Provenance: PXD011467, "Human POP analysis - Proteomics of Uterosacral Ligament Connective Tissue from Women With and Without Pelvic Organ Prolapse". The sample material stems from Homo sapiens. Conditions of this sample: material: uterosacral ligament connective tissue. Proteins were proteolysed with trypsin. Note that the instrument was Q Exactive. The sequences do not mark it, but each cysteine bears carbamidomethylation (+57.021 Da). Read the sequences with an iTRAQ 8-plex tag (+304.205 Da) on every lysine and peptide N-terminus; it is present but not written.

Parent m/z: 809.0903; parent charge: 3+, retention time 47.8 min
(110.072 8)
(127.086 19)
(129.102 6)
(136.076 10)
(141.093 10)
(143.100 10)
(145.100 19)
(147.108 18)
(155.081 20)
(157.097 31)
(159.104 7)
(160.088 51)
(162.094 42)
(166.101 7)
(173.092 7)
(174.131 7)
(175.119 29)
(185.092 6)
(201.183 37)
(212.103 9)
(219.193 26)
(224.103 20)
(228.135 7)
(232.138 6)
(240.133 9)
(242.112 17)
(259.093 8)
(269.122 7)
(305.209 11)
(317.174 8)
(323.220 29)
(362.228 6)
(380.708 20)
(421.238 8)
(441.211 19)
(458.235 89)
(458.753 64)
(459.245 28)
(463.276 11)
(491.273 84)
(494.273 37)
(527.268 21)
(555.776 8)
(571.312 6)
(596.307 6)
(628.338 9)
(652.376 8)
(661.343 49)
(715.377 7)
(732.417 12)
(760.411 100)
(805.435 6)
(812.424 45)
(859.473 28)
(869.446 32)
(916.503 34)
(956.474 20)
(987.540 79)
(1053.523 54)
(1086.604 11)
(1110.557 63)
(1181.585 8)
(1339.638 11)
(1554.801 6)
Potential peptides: {"GEP(ox)GVVGAVGTAGPSGPSGLPGER": 0.75, "something unlisted": 0.25}
Peak assignments: {"y1": 175.12, "y4": 458.24, "y5": 571.31, "y6": 628.34, "y7": 715.38, "y8": 812.42, "y9": 869.45, "y10": 956.47, "y11": 1053.52, "y11(2+)": 527.27, "y12": 1110.56, "y12(2+)": 555.78, "y13": 1181.59, "y15": 1339.64, "b1": 362.23, "b2": 491.27, "b4": 661.34, "b5": 760.41, "b6": 859.47, "b7": 916.50, "b8": 987.54, "b9": 1086.60, "y4-NH3": 441.21, "a2": 463.28, "a5": 732.42, "internal-GP-CO": 127.09, "internal-GV-CO": 129.10, "internal-GP": 155.08, "internal-GV": 157.10, "internal-TA": 173.09, "internal-PS": 185.09, "internal-GPS-H2O": 224.10, "internal-VGA": 228.14, "internal-GPS": 242.11, "whole tag": 305.21}